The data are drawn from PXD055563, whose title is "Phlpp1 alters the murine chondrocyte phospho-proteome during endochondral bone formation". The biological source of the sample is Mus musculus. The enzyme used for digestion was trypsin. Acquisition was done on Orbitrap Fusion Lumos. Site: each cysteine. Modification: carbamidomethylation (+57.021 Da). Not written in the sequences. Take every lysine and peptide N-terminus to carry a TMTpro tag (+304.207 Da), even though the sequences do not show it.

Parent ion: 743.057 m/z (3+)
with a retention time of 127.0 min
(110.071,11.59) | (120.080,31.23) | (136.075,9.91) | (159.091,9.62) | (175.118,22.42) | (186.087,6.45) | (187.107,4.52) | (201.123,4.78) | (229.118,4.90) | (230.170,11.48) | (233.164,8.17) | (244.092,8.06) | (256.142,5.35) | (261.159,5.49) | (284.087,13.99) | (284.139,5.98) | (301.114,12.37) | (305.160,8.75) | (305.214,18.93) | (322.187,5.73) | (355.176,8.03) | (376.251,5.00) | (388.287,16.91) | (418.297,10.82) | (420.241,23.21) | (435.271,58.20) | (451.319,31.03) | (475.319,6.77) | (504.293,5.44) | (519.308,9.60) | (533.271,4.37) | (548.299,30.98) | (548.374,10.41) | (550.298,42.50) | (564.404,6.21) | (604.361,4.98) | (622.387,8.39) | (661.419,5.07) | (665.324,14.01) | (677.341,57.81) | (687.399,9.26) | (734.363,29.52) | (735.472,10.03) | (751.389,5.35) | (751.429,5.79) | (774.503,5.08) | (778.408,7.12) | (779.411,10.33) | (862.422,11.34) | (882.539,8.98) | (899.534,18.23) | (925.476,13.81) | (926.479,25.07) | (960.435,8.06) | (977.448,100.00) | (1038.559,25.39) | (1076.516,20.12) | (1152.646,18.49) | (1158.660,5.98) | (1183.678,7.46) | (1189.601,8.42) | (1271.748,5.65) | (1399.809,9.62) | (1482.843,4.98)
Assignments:
- y1 +R, 175.118
- y2 +F, 322.187
- y3 +I, 435.271
- y4 +N(deam), 550.298
- y5 +D, 665.324
- y6 +I, 778.408
- y7 +F, 925.476
- y8 +L, 1038.559
- b1 +D, 420.241
- b2 +Q, 548.299
- b3 +E, 677.341
- b4 +G, 734.363
- b5 +Q, 862.422
- b6 +D, 977.448
- b7 +V, 1076.516
- b8 +L, 1189.601
- y2-NH3, 305.160
- y4-NH3, 533.271
- int. GQ, 186.087
- int. ID-CO, 201.123
- int. ID, 229.118
- int. LF-CO, 233.164
- int. QD, 244.092
- int. LF, 261.159
- int. GQD, 301.114
- imm(F), 120.080
- whole tag, 305.214
Match: DQEGQDVLLFIDN(deam)IFR
Confidence: secure
Formula: C94[13C]7H156N22[15N]2O32; Matched intensity: 62%; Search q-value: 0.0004; Protein match: ATP synthase F(1) complex catalytic subunit beta, mitochondrial (Atp5f1b, P56480); Organism: Mus musculus